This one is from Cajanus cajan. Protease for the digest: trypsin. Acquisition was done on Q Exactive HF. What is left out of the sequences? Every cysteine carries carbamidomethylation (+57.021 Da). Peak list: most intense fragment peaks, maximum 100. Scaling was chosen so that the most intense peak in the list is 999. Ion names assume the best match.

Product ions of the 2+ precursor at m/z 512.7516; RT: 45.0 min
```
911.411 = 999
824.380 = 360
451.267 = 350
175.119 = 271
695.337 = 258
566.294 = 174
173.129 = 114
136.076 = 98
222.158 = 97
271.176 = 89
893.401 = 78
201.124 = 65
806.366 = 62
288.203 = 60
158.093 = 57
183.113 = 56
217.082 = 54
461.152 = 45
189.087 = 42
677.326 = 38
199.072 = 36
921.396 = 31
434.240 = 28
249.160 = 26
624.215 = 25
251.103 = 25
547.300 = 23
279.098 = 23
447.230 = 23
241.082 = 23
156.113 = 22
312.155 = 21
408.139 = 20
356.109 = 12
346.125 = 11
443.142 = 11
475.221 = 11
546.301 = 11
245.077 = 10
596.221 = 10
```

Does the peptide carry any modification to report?
No, none.

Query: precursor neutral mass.
1023.489 Da. Working: subtract the proton mass 1.00728 from the m/z, then multiply by 2.

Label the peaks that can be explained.
imm. Y 136.076, y1-17 158.093, a2 173.129, y1 175.119, b2-18 183.113, int. SE-28 189.087, int. SE-18 199.072, b2 201.124, int. SE 217.082, int. ED 245.077, int. DY-28 251.103, y2-17 271.176, int. DY 279.098, y2 288.203, b3-18 312.155, int. SEE 346.125, int. EDY 408.139, y3-17 434.240, y3 451.267, int. SEED 461.152, y4 566.294, y5-18 677.326, y5 695.337, y6-18 806.366, y6 824.380, y7-18 893.401, y7 911.411

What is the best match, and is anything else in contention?
ISEEDYIR
Est. probability: 99%

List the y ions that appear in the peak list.
y1, y2, y3, y4, y5, y6 and y7.